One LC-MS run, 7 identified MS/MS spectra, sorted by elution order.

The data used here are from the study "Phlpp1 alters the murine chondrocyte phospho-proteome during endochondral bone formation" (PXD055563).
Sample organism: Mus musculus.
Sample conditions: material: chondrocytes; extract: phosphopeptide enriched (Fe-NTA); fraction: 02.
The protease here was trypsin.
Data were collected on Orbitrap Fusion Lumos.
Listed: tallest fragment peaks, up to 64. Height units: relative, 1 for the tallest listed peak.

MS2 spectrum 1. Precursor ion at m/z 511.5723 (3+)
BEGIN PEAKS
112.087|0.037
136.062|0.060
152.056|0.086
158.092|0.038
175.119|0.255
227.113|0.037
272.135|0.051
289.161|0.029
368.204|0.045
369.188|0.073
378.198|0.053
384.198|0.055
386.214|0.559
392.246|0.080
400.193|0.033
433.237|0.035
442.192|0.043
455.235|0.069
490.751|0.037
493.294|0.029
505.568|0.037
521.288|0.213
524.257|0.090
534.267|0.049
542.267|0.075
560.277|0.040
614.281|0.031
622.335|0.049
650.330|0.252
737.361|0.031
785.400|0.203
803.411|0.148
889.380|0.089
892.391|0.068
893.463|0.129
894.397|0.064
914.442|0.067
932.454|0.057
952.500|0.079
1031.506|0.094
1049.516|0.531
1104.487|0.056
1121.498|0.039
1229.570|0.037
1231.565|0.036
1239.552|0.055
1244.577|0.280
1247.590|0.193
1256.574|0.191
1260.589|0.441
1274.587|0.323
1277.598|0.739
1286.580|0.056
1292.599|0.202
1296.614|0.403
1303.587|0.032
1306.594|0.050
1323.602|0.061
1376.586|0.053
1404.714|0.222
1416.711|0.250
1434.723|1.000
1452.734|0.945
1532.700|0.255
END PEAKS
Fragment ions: 175.119 -> y(1) +R, 289.161 -> y(2) +N, 386.214 -> y(3) +P, 442.192 -> y(7)²⁺, 392.246 -> b(1) +(tmtpro)-S, 521.288 -> b(2) +E, 650.330 -> b(3) +E, 737.361 -> b(4) +S, 893.463 -> b(5) +R, 490.751 -> b(6)²⁺ +S, 158.092 -> y(1)-NH3, 272.135 -> y(2)-NH3, 368.204 -> y(3)-H2O, 369.188 -> y(3)-NH3, 455.235 -> y(4)-H3PO4, 542.267 -> y(5)-H3PO4, 785.400 -> y(7)-H3PO4, 914.442 -> y(8)-H3PO4, 1049.516 -> b(7)-H3PO4, 493.294 -> a(2), 622.335 -> a(3), 505.568 -> parent-H2O³⁺, 1532.700 -> parent, 112.087 -> imm R-NH3
Best candidate: (tmtpro)-SEESRSS(ph)PNR
Estimated confidence: 98%

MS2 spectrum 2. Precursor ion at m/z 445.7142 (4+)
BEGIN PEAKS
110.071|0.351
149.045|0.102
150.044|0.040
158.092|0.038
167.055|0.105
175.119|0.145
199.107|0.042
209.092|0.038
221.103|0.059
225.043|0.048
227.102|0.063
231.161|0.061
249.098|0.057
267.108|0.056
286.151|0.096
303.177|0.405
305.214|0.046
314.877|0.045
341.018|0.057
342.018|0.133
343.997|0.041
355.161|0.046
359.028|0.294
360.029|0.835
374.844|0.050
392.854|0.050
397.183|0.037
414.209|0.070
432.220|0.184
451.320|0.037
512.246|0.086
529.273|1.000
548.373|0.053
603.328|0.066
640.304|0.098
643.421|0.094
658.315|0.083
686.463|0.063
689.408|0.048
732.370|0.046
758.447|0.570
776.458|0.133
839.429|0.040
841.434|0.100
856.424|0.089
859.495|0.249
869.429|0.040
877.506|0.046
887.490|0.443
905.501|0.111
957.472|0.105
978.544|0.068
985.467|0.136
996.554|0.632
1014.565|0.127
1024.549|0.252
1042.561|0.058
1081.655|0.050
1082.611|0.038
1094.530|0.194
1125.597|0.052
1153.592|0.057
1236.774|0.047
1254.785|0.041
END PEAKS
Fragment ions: 175.119 -> y(1) +R, 303.177 -> y(2) +Q, 432.220 -> y(3) +E, 529.273 -> y(4) +P, 658.315 -> y(5) +E, 231.161 -> b(1)²⁺ +(tmtpro)-R, 856.424 -> b(4) +LS(ph)D, 985.467 -> b(5) +E, 374.844 -> b(6)³⁺ +H, 158.092 -> y(1)-NH3, 286.151 -> y(2)-NH3, 414.209 -> y(3)-H2O, 512.246 -> y(4)-NH3, 640.304 -> y(5)-H2O, 643.421 -> b(3)-H3PO4, 758.447 -> b(4)-H3PO4, 887.490 -> b(5)-H3PO4, 1024.549 -> b(6)-H3PO4, 1153.592 -> b(7)-H3PO4, 957.472 -> a(5), 199.107 -> internal EP-CO, 209.092 -> internal EP-H2O, 227.102 -> internal EP, 249.098 -> internal EH-H2O, 267.108 -> internal EH, 355.161 -> internal PEQ, 110.071 -> imm H, 305.214 -> whole tag
Best candidate: (tmtpro)-RLS(ph)DEHEPEQR
Estimated confidence: 99%

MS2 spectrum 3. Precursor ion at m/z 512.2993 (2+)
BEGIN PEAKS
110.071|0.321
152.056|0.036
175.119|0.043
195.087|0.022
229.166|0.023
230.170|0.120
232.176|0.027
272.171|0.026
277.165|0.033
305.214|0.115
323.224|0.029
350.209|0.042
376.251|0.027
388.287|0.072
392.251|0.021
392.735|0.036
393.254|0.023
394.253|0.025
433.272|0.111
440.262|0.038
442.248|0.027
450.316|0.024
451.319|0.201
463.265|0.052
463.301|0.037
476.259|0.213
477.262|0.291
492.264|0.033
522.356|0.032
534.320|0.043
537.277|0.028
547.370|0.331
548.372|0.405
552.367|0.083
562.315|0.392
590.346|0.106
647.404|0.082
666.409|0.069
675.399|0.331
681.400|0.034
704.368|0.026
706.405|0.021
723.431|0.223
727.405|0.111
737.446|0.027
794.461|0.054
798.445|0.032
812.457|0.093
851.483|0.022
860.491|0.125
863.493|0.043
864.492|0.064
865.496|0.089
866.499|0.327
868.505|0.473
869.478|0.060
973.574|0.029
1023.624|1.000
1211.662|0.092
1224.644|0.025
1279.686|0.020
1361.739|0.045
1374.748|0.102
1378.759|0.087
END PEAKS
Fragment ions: 175.119 -> y(1) +R, 272.171 -> y(2) +P, 376.251 -> b(1) +(tmtpro)-A, 433.272 -> b(2) +G, 534.320 -> b(3) +T, 305.214 -> whole tag
Best candidate: (tmtpro)-AGTFAPR
Estimated confidence: 90%

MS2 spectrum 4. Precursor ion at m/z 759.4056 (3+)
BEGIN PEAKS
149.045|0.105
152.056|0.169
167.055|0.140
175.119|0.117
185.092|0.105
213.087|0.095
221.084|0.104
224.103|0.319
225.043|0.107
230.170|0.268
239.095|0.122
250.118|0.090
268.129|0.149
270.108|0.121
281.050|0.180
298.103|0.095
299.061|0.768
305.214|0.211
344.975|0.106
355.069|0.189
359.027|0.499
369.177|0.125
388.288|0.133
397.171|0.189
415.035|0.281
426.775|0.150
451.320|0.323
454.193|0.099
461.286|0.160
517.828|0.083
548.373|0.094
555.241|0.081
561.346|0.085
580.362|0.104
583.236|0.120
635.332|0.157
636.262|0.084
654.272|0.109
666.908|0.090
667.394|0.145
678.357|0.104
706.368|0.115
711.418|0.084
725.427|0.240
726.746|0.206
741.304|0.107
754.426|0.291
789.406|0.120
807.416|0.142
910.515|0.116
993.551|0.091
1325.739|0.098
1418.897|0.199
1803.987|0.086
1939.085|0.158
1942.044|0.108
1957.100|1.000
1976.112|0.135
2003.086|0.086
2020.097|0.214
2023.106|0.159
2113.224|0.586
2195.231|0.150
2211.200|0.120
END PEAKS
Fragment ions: 451.320 -> y(1) +K(tmtpro), 580.362 -> y(2) +E, 667.394 -> y(3) +S, 754.426 -> y(4) +S, 910.515 -> y(6) +GV, 426.775 -> b(2)²⁺ +(tmtpro)-K(tmtpro)D, 993.551 -> y(7)-CH4SO, 461.286 -> b(3)-H3PO4²⁺, 517.828 -> b(4)-H3PO4²⁺, 561.346 -> b(5)-H3PO4²⁺, 1325.739 -> b(7)-H3PO4, 726.746 -> parent-H3PO4³⁺, 305.214 -> whole tag
Best candidate: (tmtpro)-K(tmtpro)DS(ph)LSM(ox)GVSSEK(tmtpro)
Estimated confidence: 99%

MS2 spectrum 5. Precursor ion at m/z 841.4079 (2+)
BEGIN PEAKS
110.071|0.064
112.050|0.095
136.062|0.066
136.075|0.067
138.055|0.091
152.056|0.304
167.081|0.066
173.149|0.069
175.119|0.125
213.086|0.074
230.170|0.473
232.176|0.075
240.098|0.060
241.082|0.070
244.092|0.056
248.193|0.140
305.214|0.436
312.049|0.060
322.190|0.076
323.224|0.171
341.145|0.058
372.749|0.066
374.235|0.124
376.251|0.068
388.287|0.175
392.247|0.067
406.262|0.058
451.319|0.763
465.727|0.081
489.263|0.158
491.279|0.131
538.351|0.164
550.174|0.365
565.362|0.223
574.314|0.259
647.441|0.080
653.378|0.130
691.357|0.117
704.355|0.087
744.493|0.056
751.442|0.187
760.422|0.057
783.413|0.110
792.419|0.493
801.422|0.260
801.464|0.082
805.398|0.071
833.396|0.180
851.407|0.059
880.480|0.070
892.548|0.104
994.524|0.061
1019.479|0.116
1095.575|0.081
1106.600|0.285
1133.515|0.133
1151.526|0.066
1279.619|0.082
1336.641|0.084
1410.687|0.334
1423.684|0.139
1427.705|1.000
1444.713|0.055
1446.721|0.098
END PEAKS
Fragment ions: 451.319 -> y(1) +K(tmtpro), 565.362 -> y(2) +N, 751.442 -> y(3) +W, 880.480 -> y(4) +E, 994.524 -> y(5) +N, 1095.575 -> y(6) +T, 489.263 -> b(2)-H3PO4, 704.355 -> b(4)-H3PO4, 833.396 -> b(5)-H3PO4, 1019.479 -> b(6)-H3PO4, 1133.515 -> b(7)-H3PO4, 792.419 -> parent-H3PO4²⁺, 305.214 -> whole tag
Best candidate: (tmtpro)-S(ph)DTNEWNK(tmtpro)
Estimated confidence: 95%

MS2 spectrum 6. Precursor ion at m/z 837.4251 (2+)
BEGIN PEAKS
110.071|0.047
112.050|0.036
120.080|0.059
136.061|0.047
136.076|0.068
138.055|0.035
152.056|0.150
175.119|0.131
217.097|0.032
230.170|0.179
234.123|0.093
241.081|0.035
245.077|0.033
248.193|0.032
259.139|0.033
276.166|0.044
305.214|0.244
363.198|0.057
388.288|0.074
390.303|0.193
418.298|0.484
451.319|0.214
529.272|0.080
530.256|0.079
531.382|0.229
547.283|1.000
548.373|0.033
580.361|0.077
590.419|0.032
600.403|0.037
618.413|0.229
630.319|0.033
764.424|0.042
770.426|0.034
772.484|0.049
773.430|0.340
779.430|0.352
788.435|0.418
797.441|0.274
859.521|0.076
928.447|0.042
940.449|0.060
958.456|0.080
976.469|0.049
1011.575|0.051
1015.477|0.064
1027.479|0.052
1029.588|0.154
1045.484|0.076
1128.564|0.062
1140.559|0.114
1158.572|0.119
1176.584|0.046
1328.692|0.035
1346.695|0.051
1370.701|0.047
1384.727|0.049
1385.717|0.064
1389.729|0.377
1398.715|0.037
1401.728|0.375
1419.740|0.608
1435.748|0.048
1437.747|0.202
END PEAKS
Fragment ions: 175.119 -> y(1) +R, 276.166 -> y(2) +T, 363.198 -> y(3) +S, 547.283 -> y(5) +PS, 418.298 -> b(1) +(tmtpro)-I, 531.382 -> b(2) +I, 618.413 -> b(3) +S, 772.484 -> b(5) +PG, 859.521 -> b(6) +S, 259.139 -> y(2)-NH3, 529.272 -> y(5)-H2O, 530.256 -> y(5)-NH3, 630.319 -> y(6)-H3PO4, 958.456 -> y(10)-H3PO4, 1045.484 -> y(11)-H3PO4, 1158.572 -> y(12)-H3PO4, 600.403 -> b(3)-H2O, 1029.588 -> b(8)-H3PO4, 390.303 -> a(1), 590.419 -> a(3), 788.435 -> parent-H3PO4²⁺, 305.214 -> whole tag
Best candidate: (tmtpro)-IISPGSST(ph)PSSTR
Estimated confidence: 90%
Next best: (tmtpro)-IISPGSS(ph)TPSSTR - 5%
Localization is not certain.

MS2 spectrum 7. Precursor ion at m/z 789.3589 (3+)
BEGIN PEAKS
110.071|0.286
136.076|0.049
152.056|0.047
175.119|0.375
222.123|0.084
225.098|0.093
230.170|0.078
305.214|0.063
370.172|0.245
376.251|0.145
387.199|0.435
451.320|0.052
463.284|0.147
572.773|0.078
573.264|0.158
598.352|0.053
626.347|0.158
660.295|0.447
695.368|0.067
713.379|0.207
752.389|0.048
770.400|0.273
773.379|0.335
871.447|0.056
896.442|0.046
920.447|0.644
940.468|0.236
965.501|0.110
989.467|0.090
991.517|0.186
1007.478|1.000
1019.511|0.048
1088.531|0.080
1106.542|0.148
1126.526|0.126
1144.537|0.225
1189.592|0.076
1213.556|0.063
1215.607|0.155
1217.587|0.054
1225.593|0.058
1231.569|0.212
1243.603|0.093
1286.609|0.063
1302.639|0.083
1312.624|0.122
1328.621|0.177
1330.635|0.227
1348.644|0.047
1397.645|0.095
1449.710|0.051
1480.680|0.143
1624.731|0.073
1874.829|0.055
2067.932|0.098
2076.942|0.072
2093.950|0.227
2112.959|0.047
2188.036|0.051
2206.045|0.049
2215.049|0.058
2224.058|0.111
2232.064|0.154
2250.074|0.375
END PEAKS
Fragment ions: 175.119 -> y(1) +R, 387.199 -> y(3) +PD, 573.264 -> y(5) +GE, 660.295 -> y(6) +S, 773.379 -> y(7) +I, 920.447 -> y(8) +F, 1007.478 -> y(9) +S, 1144.537 -> y(10) +H, 572.773 -> y(10)²⁺, 1231.569 -> y(11) +S, 1328.621 -> y(12) +P, 376.251 -> b(1) +(tmtpro)-A, 463.284 -> b(2) +S, 626.347 -> b(3) +Y, 713.379 -> b(4) +S, 770.400 -> b(5) +G, 871.447 -> b(6) +T, 370.172 -> y(3)-NH3, 989.467 -> y(9)-H2O, 1126.526 -> y(10)-H2O, 1213.556 -> y(11)-H2O, 1397.645 -> y(13)-H3PO4, 695.368 -> b(4)-H2O, 752.389 -> b(5)-H2O, 940.468 -> b(7)-H3PO4, 1348.644 -> b(11)-H3PO4, 598.352 -> a(3), 225.098 -> internal SH, 110.071 -> imm H, 136.076 -> imm Y, 305.214 -> whole tag
Best candidate: (tmtpro)-ASYSGTS(ph)PSHSFISGEPDR
Estimated confidence: 99%